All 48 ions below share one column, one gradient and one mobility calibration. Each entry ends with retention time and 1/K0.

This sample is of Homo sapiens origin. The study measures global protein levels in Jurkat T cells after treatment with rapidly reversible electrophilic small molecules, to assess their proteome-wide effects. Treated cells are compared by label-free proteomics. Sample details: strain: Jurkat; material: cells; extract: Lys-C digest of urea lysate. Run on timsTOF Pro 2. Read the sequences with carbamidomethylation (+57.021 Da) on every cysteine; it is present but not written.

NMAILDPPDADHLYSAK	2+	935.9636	34.0	1.154
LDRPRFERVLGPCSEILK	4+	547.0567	30.4	0.892
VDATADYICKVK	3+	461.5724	24.4	0.784
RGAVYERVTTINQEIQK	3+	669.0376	24.7	0.920
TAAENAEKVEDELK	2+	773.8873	24.8	1.070
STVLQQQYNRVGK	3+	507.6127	21.9	0.772
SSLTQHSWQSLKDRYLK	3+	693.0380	28.1	0.934
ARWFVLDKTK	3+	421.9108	27.2	0.727
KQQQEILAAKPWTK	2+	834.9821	23.9	1.072
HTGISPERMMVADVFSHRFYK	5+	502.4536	34.0	0.775
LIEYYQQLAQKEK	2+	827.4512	28.6	1.133
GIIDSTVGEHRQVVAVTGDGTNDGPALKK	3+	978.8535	27.7	1.175
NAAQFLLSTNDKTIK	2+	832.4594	30.5	1.149
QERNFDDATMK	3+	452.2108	18.2	0.789
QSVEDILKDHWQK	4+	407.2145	32.2	0.726
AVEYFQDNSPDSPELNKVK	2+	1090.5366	28.1	1.222
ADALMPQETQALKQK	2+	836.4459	25.2	1.149
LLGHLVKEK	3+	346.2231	18.4	0.712
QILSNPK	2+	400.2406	18.1	0.772
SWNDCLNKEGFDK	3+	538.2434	27.3	0.788
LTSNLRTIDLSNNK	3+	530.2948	26.0	0.784
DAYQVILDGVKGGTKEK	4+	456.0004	31.6	0.757
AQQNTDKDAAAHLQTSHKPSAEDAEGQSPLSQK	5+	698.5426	19.8	0.966
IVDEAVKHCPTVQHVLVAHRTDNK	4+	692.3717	21.6	0.944
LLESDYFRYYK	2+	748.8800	32.1	1.054
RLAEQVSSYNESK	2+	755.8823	18.5	0.999
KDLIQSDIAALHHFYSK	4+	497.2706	34.3	0.795
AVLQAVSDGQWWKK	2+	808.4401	33.5	1.103
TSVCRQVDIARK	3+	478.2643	16.8	0.755
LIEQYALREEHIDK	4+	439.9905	25.6	0.761
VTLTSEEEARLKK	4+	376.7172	20.2	0.726
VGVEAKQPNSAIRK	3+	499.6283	15.7	0.787
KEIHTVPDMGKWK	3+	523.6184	22.1	0.839
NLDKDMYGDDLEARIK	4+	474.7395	28.1	0.808
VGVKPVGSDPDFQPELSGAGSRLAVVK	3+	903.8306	32.6	1.109
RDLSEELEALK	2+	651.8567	31.8	0.988
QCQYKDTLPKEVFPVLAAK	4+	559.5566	33.9	0.916
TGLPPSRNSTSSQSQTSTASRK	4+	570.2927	13.7	0.822
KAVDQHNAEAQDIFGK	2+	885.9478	22.2	1.084
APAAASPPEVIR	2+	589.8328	19.8	0.942
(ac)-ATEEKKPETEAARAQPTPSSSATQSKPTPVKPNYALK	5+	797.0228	21.1	1.029
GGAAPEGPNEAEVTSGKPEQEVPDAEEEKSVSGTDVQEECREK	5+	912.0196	24.4	1.068
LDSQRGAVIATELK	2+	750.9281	25.5	1.036
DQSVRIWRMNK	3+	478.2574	24.3	0.771
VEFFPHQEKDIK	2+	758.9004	24.5	1.058
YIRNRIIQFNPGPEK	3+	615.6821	25.9	0.889
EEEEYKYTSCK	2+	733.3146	16.7	0.993
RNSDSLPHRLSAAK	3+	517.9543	16.0	0.818